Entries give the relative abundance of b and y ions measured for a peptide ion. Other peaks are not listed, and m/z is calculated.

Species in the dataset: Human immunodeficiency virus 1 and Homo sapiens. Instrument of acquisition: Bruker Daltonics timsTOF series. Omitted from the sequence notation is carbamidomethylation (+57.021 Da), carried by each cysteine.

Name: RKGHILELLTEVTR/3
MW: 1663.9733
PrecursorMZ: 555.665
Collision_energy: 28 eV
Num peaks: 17
353.230 46 b6++
375.235 32 y3
417.751 100 b7++
474.293 26 b8++
479.284 39 b4
530.835 93 b9++
592.368 36 b5
605.325 41 y5
662.385 34 y11++
695.414 46 b12++
705.452 46 b6
718.409 50 y6
831.493 30 y7
834.494 32 b7
947.578 38 b8
960.536 37 y8
1060.663 30 b9

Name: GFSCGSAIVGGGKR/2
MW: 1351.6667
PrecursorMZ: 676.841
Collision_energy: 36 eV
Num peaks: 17
292.129 28 b3
360.235 40 y3
417.257 53 y4
452.160 19 b4
474.278 97 y5
509.181 95 b5
573.347 100 y6
596.213 48 b6
667.250 40 b7
686.431 78 y7
757.468 40 y8
780.334 30 b8
844.500 33 y9
901.521 57 y10
993.446 25 b11
1061.552 52 y11
1148.584 26 y12

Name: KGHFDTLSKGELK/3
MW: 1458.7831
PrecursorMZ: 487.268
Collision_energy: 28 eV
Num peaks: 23
260.197 29 y2
387.740 35 y7++
438.263 100 y8++
446.261 38 y4
470.251 19 b4
507.772 26 b9++
536.283 44 b10++
569.311 46 y10++
574.356 22 y5
585.278 27 b5
600.804 44 b11++
637.841 66 y11++
657.346 38 b12++
661.388 89 y6
666.351 37 y12++
686.326 23 b6
774.472 27 y7
799.410 24 b7
875.520 32 y8
886.442 27 b8
990.547 40 y9
1071.558 33 b10
1137.615 28 y10

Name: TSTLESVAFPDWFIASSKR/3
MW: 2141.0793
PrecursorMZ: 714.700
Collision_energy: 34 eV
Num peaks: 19
290.135 36 b3
403.219 32 b4
477.278 100 y4
532.261 61 b5
548.315 94 y5
603.817 97 y10++
619.293 70 b6
661.399 55 y6
677.351 73 y11++
712.870 45 y12++
762.404 70 y13++
805.920 49 y14++
808.468 38 y7
870.441 56 y15++
926.983 70 y16++
977.507 40 y17++
994.547 34 y8
1109.574 48 y9
1206.627 86 y10

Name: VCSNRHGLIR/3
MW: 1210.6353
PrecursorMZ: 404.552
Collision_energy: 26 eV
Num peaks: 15
288.203 13 y2
298.187 16 y5++
347.138 12 b3
376.238 27 y6++
401.287 13 y3
406.185 6 b7++
433.259 14 y7++
458.309 21 y4
476.775 28 y8++
519.269 16 b9++
556.791 100 y9++
595.367 29 y5
617.282 9 b5
751.469 8 y6
811.363 6 b7

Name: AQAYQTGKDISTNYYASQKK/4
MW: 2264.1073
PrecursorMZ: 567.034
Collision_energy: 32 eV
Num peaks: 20
271.140 30 b3
275.208 49 y2
362.703 61 y6++
403.266 30 y3
434.203 44 b4
490.298 52 y4
561.336 91 y5
562.262 26 b5
595.296 49 y10++
651.838 67 y11++
663.310 49 b6
724.399 66 y6
801.910 60 y14++
852.434 43 y15++
887.462 43 y7
963.453 29 b9
1001.505 100 y8
1102.553 36 y9
1189.585 26 y10
1302.669 41 y11

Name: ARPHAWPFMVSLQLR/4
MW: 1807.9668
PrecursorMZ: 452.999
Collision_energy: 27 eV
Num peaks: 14
231.632 55 b4++
288.203 34 y2
360.190 68 b6++
408.717 100 b7++
416.262 39 y3
462.257 24 b4
482.251 60 b8++
529.346 36 y4
533.294 44 b5
547.771 52 b9++
616.378 51 y5
715.446 25 y6
719.374 32 b6
1094.535 18 b9

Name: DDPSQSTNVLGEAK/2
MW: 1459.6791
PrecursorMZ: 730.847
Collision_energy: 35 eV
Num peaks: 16
218.150 100 y2
328.114 58 b3
347.193 58 y3
404.214 86 y4
415.146 51 b4
517.298 51 y5
543.205 63 b5
616.366 75 y6
630.237 37 b6
730.409 89 y7
831.457 60 y8
845.327 41 b8
918.489 55 y9
944.396 44 b9
1046.548 40 y10
1133.580 75 y11

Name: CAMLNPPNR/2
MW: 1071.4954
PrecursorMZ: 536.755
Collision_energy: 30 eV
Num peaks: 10
232.075 27 b2
363.116 24 b3
386.215 31 y3
476.200 31 b4
483.267 100 y4
590.242 25 b5
597.310 41 y5
710.394 53 y6
841.435 53 y7
912.472 15 y8